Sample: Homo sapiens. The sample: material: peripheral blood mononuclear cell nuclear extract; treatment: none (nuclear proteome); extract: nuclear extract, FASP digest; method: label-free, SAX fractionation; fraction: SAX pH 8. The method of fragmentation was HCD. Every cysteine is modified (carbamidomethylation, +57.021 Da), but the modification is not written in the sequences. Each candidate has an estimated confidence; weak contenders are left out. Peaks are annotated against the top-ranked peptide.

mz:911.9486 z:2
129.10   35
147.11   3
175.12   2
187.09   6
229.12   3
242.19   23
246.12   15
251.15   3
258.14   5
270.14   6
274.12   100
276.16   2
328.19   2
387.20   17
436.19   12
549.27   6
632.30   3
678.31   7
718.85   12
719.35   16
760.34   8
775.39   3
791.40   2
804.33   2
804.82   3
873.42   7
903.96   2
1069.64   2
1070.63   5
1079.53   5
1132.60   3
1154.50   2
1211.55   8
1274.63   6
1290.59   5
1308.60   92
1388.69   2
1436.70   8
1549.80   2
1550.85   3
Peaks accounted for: y_1 +K (147.11), y_2 +E (276.16), y_3 +C (436.19), y_4 +I (549.27), y_5 +E (678.31), y_6 +I (791.40), y_10 (1211.55), y_11 +P (1308.60), y_12 +K (1436.70), y_12++ (718.85), y_13++ +I (775.39), b_2 +SW (274.12), b_3 +I (387.20), b_11 (1274.63), y_1-H2O (129.10), y_2-H2O (258.14), y_11-H2O (1290.59), a_2 (246.12), IK internal (242.19), y_12++ iso1 (719.35)
Peptide call: SWIKPGMTMIEICEK, secure
Mods: only the fixed ones; Formula: C80H131N19O23S3; Calculated monoisotopic mass: 1821.8827 Da; Share of listed intensity explained: 84%; Bond coverage: 10 of 14; Protein match: Methionine aminopeptidase 2 (METAP2, P50579); Species: Homo sapiens; Order not fixed by the main ion series: S1-W2, G6-M9